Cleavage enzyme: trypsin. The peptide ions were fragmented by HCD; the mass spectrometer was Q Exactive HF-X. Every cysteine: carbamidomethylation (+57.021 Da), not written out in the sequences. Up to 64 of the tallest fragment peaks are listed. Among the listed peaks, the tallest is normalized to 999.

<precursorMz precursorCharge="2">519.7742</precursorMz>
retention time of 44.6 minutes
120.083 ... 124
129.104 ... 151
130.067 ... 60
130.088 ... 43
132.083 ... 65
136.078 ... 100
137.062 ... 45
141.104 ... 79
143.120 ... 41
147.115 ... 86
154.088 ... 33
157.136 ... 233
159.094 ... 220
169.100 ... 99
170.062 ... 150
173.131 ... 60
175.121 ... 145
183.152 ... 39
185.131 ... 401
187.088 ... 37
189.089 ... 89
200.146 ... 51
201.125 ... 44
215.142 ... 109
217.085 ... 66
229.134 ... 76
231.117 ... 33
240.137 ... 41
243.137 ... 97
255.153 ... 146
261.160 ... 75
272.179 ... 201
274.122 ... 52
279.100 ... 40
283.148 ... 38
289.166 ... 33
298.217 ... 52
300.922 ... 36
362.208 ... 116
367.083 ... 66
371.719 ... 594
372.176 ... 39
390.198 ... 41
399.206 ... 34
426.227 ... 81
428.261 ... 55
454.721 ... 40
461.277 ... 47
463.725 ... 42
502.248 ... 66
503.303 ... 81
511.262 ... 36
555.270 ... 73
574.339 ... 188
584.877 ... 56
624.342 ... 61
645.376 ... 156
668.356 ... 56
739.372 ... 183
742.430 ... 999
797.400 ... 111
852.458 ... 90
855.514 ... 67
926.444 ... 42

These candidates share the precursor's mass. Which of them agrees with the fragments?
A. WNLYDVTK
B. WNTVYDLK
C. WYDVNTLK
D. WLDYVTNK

The answer is WLDYVTNK, option D. Matched b and y ions: 2 for A, 2 for B, 2 for C and 7 for D.

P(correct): 0.99
Annotation: y1 (147.115); y2 (261.160); y3 (362.208); y4 (461.277); y5 (624.342); y6 (739.372); y7 (852.458); y1-H2O (129.104); y1-NH3 (130.088); a2 (272.179); precursor-NH3^2 (511.262); imm. Y (136.078); imm. W (159.094)
Probably mixed in: AIIPAAGLGTR (2+), giving y1 (175.121); b2 (185.131); b3 (298.217); y5 (503.303); y6 (574.339); y7 (645.376); y8 (742.430); y9 (855.514)